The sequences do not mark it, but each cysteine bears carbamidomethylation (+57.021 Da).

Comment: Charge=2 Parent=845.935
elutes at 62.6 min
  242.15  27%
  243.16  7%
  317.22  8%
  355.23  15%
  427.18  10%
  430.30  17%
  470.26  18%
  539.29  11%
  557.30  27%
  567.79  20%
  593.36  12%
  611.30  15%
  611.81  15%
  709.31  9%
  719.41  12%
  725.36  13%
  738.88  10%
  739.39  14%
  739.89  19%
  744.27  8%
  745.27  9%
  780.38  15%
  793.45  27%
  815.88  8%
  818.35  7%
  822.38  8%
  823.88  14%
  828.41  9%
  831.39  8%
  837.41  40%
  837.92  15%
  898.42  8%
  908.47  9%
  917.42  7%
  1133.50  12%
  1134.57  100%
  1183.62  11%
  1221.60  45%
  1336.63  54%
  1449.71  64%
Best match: LQLDSPEDAEYIVAK
Match confidence: 0.99
Modified residues: none
Backbone bonds with an ion: 9 of 14
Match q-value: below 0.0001
Measured neutral mass: 1689.855 Da
Stretches of unproven order: L1-Q2, P6-E7, A9-E10, V13-K15
Assignments: 317.22 (y3) | 430.30 (y4) | 593.36 (y5) | 793.45 (y7) | 908.47 (y8) | 1134.57 (y10) | 567.79 (y10^2+) | 1221.60 (y11) | 611.30 (y11^2+) | 1336.63 (y12) | 1449.71 (y13) | 725.36 (y13^2+) | 242.15 (b2) | 355.23 (b3) | 470.26 (b4) | 557.30 (b5) | 898.42 (b8) | 780.38 (y14-H2O^2+) | 539.29 (b5-H2O) | 837.41 (precursor-NH3^2+) | 611.81 (y11^2+ 13C)

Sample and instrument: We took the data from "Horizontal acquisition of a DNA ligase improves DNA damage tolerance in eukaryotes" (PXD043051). The sample was prepared from Adineta vaga. Conditions of this sample: material: whole animal soluble protein extract. Protease: trypsin. Run on timsTOF Pro.